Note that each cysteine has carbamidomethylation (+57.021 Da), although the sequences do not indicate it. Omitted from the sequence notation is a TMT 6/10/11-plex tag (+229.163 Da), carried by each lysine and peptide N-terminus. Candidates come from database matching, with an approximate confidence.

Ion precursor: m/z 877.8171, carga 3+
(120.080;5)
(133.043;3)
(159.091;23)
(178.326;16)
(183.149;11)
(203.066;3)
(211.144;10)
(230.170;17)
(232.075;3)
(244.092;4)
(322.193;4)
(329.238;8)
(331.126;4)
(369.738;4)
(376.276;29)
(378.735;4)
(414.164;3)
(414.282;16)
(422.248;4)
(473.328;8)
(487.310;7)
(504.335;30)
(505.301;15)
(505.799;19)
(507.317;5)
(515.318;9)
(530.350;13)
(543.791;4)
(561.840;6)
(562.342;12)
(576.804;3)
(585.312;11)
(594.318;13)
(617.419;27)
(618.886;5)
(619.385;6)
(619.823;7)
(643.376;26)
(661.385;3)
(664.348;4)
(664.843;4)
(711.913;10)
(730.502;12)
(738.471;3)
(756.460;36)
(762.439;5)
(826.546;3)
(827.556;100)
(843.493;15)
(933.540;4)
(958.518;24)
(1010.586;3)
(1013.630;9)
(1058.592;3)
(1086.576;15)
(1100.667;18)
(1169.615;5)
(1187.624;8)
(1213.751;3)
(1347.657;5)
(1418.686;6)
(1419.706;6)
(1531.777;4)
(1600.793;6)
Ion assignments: 376.28 (y(1) +K), 504.34 (y(2) +Q), 617.42 (y(3) +L), 730.50 (y(4) +L), 827.56 (y(5) +P), 414.28 (y(5)++), 1013.63 (y(6) +W), 507.32 (y(6)++), 1100.67 (y(7) +S), 1213.75 (y(8) +I), 329.24 (b(1) +V), 515.32 (b(2) +W), 643.38 (b(3) +Q), 756.46 (b(4) +I), 843.49 (b(5) +S), 958.52 (b(6) +D), 1086.58 (b(7) +Q), 1187.62 (b(8) +T), 1347.66 (b(9) +C), 1418.69 (b(10) +A), 1531.78 (b(11) +I), 487.31 (y(2)-NH3), 1169.62 (b(8)-H2O), 1600.79 (b(12)-H2O), 183.15 (int. PL-CO), 203.07 (int. SD), 211.14 (int. PL), 232.08 (int. CA), 244.09 (int. DQ), 331.13 (int. SDQ), 133.04 (immonium C(cam)), 159.09 (immonium W), 230.17 (intact tag)
First choice: VWQISDQTCAISWPLLQK
Match confidence: 99%
Mass error: -0.1 ppm
Taxon: Homo sapiens
Neutral mass: 2630.429 Da
Order not shown by the fragments: none

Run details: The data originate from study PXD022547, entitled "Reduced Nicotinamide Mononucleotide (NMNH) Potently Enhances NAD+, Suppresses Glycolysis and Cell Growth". Sampled organism(s): Homo sapiens. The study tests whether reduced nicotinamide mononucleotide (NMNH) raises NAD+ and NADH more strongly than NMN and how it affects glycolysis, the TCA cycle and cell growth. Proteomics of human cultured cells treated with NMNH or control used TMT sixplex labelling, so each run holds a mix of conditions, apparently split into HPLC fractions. Sample conditions: material: cultured cells. The peptides result from digestion with trypsin. Spectra were acquired by HCD fragmentation; the instrument was Orbitrap Fusion Lumos.